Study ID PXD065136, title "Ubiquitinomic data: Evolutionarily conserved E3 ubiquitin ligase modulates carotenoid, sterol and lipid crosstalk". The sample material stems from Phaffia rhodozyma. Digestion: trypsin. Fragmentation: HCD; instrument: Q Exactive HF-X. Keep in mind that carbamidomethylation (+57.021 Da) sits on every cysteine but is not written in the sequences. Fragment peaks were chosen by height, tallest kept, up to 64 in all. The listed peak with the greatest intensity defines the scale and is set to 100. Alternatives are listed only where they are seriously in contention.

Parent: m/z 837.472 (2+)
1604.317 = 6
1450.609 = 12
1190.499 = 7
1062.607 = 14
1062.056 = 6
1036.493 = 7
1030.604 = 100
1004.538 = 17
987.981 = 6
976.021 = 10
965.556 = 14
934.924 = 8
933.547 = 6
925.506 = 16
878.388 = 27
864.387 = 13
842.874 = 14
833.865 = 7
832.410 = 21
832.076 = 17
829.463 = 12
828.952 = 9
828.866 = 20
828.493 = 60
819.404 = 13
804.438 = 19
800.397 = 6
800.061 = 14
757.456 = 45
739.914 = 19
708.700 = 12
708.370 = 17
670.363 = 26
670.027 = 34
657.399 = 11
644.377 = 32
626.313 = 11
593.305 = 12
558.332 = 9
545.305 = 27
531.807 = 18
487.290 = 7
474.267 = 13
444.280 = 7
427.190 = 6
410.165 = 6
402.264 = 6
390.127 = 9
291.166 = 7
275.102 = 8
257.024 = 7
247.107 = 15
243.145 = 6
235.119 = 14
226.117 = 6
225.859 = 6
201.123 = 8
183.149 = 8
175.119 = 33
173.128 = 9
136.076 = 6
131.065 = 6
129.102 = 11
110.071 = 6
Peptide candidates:
1. LSSNNKPLYVALAQR	0.99
Mods: none; Elemental formula: C74H124N22O22; Theoretical neutral mass: 1672.9261 Da; Intensity explained: 21%; From protein: Polyadenylate-binding protein (A0A0F7SJR2); Species: Phaffia rhodozyma
Peaks accounted for:
1604.317 = 6 unassigned
1450.609 = 12 unassigned
1190.499 = 7 unassigned
1062.607 = 14 unassigned
1062.056 = 6 unassigned
1036.493 = 7 unassigned
1030.604 = 100 y(9)
1004.538 = 17 unassigned
987.981 = 6 unassigned
976.021 = 10 unassigned
965.556 = 14 unassigned
934.924 = 8 unassigned
933.547 = 6 y(8)
925.506 = 16 unassigned
878.388 = 27 unassigned
864.387 = 13 unassigned
842.874 = 14 unassigned
833.865 = 7 unassigned
832.410 = 21 unassigned
832.076 = 17 unassigned
829.463 = 12 unassigned
828.952 = 9 precursor-NH3 2+
828.866 = 20 unassigned
828.493 = 60 unassigned
819.404 = 13 unassigned
804.438 = 19 unassigned
800.397 = 6 unassigned
800.061 = 14 unassigned
757.456 = 45 unassigned
739.914 = 19 unassigned
708.700 = 12 unassigned
708.370 = 17 unassigned
670.363 = 26 unassigned
670.027 = 34 unassigned
657.399 = 11 y(6)
644.377 = 32 unassigned
626.313 = 11 unassigned
593.305 = 12 unassigned
558.332 = 9 y(5)
545.305 = 27 unassigned
531.807 = 18 unassigned
487.290 = 7 y(4)
474.267 = 13 unassigned
444.280 = 7 unassigned
427.190 = 6 unassigned
410.165 = 6 unassigned
402.264 = 6 unassigned
390.127 = 9 unassigned
291.166 = 7 unassigned
275.102 = 8 unassigned
257.024 = 7 unassigned
247.107 = 15 unassigned
243.145 = 6 unassigned
235.119 = 14 unassigned
226.117 = 6 unassigned
225.859 = 6 unassigned
201.123 = 8 b(2)
183.149 = 8 unassigned
175.119 = 33 y(1)
173.128 = 9 a(2)
136.076 = 6 imm(Y)
131.065 = 6 unassigned
129.102 = 11 unassigned
110.071 = 6 unassigned